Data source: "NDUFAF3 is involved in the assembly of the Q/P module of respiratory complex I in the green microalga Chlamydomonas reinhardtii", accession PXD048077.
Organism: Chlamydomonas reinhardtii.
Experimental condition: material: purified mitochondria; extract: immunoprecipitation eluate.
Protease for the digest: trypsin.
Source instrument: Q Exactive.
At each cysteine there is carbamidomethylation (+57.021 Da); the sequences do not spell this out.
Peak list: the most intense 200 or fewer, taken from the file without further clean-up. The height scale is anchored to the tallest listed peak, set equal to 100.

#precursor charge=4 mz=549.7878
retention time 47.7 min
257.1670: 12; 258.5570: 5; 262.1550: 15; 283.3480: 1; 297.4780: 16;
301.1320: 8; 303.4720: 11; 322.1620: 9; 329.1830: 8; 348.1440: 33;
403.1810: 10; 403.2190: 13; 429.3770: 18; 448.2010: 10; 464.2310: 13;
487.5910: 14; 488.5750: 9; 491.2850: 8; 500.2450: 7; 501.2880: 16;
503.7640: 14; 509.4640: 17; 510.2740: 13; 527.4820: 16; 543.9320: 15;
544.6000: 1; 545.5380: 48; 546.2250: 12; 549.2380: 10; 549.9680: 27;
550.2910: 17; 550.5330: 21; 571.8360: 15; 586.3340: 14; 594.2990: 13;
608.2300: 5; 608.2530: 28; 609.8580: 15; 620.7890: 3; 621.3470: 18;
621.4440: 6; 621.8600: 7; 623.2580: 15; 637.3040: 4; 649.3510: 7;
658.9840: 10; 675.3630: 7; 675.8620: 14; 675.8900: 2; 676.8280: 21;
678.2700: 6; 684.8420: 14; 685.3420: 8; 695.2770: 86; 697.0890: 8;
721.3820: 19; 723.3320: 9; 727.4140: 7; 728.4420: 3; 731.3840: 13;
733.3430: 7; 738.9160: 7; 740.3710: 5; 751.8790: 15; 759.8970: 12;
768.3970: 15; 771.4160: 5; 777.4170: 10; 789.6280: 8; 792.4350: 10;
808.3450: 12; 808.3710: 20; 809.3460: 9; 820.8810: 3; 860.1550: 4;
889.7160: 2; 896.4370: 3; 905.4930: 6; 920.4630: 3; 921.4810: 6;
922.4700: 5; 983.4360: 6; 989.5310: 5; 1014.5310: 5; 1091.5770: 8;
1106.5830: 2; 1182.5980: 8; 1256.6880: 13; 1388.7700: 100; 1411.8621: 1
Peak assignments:
mz,ion
262.16,y2 +SR
608.25,y5 +CAD
695.28,y6 +S
348.14,y6++
808.37,y7 +L
727.41,b8
621.35,b13++
1388.77,b14 +F
501.29,b15+++ +L
545.54,prec-NH3++++
Match: VKATAAGQKPFAAFLSCADSR (confidence 90%)
Precursor error: +2.9 ppm
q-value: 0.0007
Neutral mass: 2195.122 Da
Order taken from the database: V1-Q8, K9-A13, C17-D19, S20-R21